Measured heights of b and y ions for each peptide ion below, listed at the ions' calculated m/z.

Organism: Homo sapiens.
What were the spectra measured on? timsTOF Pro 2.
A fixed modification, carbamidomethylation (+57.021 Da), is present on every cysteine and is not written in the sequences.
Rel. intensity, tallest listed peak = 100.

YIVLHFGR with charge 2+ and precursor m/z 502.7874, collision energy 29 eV
<peaks>
    (277.1547,78) b2
    (376.2231,38) b3
    (379.2088,78) y3
    (516.2678,74) y4
    (629.3518,50) y5
    (728.4202,100) y6
    (773.4344,40) b6
    (841.5043,46) y7
</peaks>

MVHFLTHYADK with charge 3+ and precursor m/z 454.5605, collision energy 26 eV
<peaks>
    (333.1768,98) y3
    (424.2191,99) y7^2+
    (496.2402,94) y4
    (497.7533,100) y8^2+
    (566.2827,97) y9^2+
    (608.2844,82) b10^2+
    (633.2991,73) y5
    (847.4308,46) y7
    (994.4993,43) y8
</peaks>

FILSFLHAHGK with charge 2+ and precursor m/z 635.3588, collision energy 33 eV
<peaks>
    (261.1598,54) b2
    (341.1932,36) y3
    (374.2438,71) b3
    (412.2303,69) y4
    (549.2892,49) y5
    (608.3442,68) b5
    (662.3733,84) y6
    (721.4283,14) b6
    (809.4417,49) y7
    (896.4737,100) y8
    (1009.5578,91) y9
    (1122.6418,46) y10
</peaks>

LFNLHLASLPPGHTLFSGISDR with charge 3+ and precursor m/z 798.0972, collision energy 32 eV
<peaks>
    (375.2027,71) b3
    (643.8280,80) y12^2+
    (692.3544,100) y13^2+
    (699.3881,90) b13^2+
    (749.9119,100) b14^2+
    (781.3839,28) y7
    (827.9310,80) y16^2+
    (884.4730,94) y17^2+
    (894.4680,37) y8
    (896.4988,45) b8
    (953.0025,97) y18^2+
    (1009.5829,9) b9
    (1066.5660,60) y20^2+
</peaks>

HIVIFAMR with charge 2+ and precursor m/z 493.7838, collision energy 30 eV
<peaks>
    (251.1503,50) b2
    (350.2187,23) b3
    (463.3027,62) b4
    (524.2650,48) y4
    (637.3490,72) y5
    (736.4174,100) y6
    (849.5015,22) y7
</peaks>

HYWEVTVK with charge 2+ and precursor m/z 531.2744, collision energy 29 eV
<peaks>
    (246.1812,95) y2
    (301.1295,84) b2
    (347.2289,100) y3
    (487.2088,73) b3
    (575.3399,56) y5
    (616.2514,42) b4
    (715.3198,76) b5
    (761.4192,86) y6
    (816.3675,96) b6
    (915.4359,70) b7
    (924.4825,70) y7
</peaks>

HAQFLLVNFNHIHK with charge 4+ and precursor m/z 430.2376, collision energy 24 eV
<peaks>
    (209.1033,93) b2
    (337.1619,66) b3
    (484.2303,80) b4
    (648.3576,100) y5
    (909.4689,54) y7
</peaks>

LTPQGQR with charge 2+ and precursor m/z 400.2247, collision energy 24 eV
<peaks>
    (360.1990,89) y3
    (440.2504,55) b4
    (488.2576,75) y4
    (585.3104,100) y5
    (686.3580,39) y6
</peaks>

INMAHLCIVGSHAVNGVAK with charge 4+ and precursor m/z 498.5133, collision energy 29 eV
<peaks>
    (488.2827,67) y5
    (567.2708,64) b5
    (587.3511,63) y6
    (656.3455,55) y13^2+
    (658.3882,83) y7
    (680.3549,78) b6
    (781.4170,100) y15^2+
    (939.5007,92) y10
    (953.4695,29) b8
    (1052.5380,32) b9
    (1311.6838,66) y13
    (1424.7678,56) y14
</peaks>

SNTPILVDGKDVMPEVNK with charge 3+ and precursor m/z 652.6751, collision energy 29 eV
<peaks>
    (202.0822,60) b2
    (303.1299,29) b3
    (360.2242,3) y3
    (530.2788,41) y9^2+
    (558.7896,100) y10^2+
    (586.3195,33) y5
    (665.8372,39) y12^2+
    (717.3600,47) y6
    (722.3792,40) y13^2+
    (725.4192,27) b7
    (778.9213,43) y14^2+
    (816.4284,31) y7
    (827.4476,87) y15^2+
    (848.4348,27) b16^2+
    (877.9715,35) y16^2+
    (931.4553,30) y8
    (934.9930,21) y17^2+
    (1231.5988,32) y11
</peaks>

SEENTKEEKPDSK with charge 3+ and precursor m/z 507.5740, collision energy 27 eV
<peaks>
    (349.1718,29) y3
    (446.2245,71) y4
    (531.2773,79) y9^2+
    (574.3195,34) y5
    (588.2988,67) y10^2+
    (644.2886,57) b11^2+
    (652.8201,100) y11^2+
    (717.3414,35) y12^2+
    (832.4047,43) y7
</peaks>